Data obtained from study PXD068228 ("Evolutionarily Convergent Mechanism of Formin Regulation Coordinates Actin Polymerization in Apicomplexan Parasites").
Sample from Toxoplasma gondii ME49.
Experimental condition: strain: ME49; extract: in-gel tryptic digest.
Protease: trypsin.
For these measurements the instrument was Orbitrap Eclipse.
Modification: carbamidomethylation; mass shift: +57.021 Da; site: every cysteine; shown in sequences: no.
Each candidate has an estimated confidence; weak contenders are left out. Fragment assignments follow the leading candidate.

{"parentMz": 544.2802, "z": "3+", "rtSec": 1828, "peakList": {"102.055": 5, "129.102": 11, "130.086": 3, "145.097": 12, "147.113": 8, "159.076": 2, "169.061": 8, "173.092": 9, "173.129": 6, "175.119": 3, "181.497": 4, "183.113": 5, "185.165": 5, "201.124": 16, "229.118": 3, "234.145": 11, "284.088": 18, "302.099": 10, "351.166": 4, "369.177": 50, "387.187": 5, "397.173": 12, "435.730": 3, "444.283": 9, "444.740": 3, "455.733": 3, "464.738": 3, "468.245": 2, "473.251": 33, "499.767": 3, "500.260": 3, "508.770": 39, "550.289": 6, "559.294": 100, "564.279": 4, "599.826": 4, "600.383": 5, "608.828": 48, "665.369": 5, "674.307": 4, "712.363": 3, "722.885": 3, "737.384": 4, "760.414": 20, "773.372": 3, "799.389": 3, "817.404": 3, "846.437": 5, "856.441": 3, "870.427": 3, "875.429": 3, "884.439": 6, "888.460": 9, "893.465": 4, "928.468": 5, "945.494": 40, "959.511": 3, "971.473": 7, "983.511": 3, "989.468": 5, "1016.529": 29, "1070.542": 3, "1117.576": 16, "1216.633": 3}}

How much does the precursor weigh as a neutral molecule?
1629.819 Da, where the mass equals 3 times (m/z − 1.00728).

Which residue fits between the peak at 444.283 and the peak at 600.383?
Gap: 156.100 | Match: arginine (R) | Residue mass: 156.101

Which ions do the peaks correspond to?
102.06 = a1 | 129.10 = y1-H2O | 130.09 = y1-NH3 | 145.10 = int(TA-CO) | 147.11 = y1 | 159.08 = a2 | 169.06 = b2-H2O | 173.09 = int(TA) | 173.13 = int(VT-CO) | 183.11 = int(VT-H2O) | 201.12 = int(VT) | 229.12 = int(DI) | 234.15 = y2 | 284.09 = b3-H2O | 302.10 = b3 | 397.17 = b4-H2O | 444.28 = y4 | 444.74 = y7²⁺ | 464.74 = y8-NH3²⁺ | 473.25 = y8²⁺ | 499.77 = y9-H2O²⁺ | 500.26 = y9-NH3²⁺ | 508.77 = y9²⁺ | 550.29 = y10-H2O²⁺ | 559.29 = y10²⁺ | 599.83 = y11-H2O²⁺ | 600.38 = y5 | 608.83 = y11²⁺ | 665.37 = y12²⁺ | 722.89 = y13²⁺ | 760.41 = y6 | 928.47 = y8-NH3 | 945.49 = y8 | 1016.53 = y9 | 1117.58 = y10

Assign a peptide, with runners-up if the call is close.
EGDIVTAGQCRPLSK (near certain)